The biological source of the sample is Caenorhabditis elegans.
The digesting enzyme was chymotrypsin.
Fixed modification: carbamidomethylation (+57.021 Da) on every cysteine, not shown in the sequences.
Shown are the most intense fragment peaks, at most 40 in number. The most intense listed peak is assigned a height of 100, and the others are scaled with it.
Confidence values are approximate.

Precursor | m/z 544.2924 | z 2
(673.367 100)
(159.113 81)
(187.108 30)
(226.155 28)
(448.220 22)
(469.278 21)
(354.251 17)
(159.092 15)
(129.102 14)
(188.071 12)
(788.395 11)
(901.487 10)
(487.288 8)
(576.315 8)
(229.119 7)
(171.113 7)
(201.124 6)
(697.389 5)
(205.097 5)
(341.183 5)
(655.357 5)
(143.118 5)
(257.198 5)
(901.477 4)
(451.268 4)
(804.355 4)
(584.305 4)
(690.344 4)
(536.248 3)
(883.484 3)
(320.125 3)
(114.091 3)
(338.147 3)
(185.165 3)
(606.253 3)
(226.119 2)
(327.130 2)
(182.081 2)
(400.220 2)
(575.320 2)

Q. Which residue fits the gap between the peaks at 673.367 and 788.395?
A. gap=115.028; residue=aspartate (D); residue mass=115.027

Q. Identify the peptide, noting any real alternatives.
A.
#1 SVIDPKKDW | 99%

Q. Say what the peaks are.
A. 159.092 is imm. W, 159.113 is a2, 187.108 is b2, 201.124 is internal ID-CO, 205.097 is y1, 226.155 is internal PK, 229.119 is internal ID, 257.198 is internal KK, 320.125 is y2, 341.183 is internal DPK, 354.251 is internal PKK, 448.220 is y3, 469.278 is internal DPKK, 576.315 is y4, 655.357 is y5-H2O, 673.367 is y5, 788.395 is y6, 883.484 is b8, 901.477 is y7

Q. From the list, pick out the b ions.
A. b2 and b8.

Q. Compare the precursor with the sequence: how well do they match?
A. Theoretical m/z = 544.2928, thus error = -0.7 ppm.